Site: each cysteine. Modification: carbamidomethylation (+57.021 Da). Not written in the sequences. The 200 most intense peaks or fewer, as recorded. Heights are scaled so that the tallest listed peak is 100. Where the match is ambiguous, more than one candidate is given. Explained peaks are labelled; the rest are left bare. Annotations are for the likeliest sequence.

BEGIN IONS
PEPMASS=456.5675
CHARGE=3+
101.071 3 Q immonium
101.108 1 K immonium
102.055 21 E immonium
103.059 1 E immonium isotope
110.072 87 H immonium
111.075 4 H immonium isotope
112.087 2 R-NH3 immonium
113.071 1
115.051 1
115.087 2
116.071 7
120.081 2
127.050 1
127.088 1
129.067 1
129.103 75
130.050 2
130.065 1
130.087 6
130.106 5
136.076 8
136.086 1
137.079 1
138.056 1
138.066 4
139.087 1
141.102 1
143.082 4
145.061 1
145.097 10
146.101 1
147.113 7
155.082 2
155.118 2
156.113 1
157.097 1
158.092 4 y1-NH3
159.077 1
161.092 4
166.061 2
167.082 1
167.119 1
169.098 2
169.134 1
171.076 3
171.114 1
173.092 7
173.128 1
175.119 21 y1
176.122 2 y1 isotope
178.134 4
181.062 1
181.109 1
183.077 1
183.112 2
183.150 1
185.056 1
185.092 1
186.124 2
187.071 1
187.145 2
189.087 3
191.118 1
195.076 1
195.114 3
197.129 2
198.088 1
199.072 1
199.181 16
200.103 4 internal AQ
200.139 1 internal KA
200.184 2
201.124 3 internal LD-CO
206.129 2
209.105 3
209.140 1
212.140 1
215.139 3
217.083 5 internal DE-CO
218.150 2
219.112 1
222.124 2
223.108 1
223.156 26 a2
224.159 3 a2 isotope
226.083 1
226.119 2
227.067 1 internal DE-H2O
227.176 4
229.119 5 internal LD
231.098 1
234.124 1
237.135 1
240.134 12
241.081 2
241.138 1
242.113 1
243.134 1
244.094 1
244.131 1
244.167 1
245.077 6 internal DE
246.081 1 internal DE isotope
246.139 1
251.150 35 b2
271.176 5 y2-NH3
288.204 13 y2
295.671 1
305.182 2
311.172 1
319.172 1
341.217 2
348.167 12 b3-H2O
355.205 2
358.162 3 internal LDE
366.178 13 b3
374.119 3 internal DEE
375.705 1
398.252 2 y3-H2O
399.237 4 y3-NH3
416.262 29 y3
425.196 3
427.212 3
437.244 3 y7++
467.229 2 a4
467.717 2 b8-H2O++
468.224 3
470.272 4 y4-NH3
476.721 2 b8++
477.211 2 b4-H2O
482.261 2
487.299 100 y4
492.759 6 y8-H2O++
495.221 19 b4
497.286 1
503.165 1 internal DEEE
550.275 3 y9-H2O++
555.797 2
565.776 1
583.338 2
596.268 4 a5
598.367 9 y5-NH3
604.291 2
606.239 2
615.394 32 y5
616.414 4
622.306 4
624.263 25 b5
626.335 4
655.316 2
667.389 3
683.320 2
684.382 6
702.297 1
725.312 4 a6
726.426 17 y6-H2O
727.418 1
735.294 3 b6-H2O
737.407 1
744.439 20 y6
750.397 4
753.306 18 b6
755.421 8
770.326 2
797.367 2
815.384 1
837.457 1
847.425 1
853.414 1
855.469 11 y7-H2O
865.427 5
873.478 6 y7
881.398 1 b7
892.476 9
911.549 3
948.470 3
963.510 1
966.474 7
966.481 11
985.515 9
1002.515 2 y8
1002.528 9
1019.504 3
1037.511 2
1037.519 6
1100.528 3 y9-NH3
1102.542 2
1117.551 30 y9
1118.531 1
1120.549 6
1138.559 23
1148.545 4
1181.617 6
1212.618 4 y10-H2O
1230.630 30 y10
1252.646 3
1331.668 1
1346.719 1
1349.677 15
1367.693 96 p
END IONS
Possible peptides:
* HLDEEEKAQLR, 0.99
Elemental formula: C57H94N18O21 | Precursor mass error: -2.5 ppm | Share of listed intensity explained: 63% | Bonds covered: 10 of 10 | Neutral mass: 1366.681 Da

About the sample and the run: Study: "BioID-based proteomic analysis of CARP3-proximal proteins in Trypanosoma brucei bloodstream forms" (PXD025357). The sample material stems from Trypanosoma brucei. Digestion of the proteins employed trypsin. Spectrometer: Q Exactive. The software merged each recognised isotope cluster into one peak at charge 1.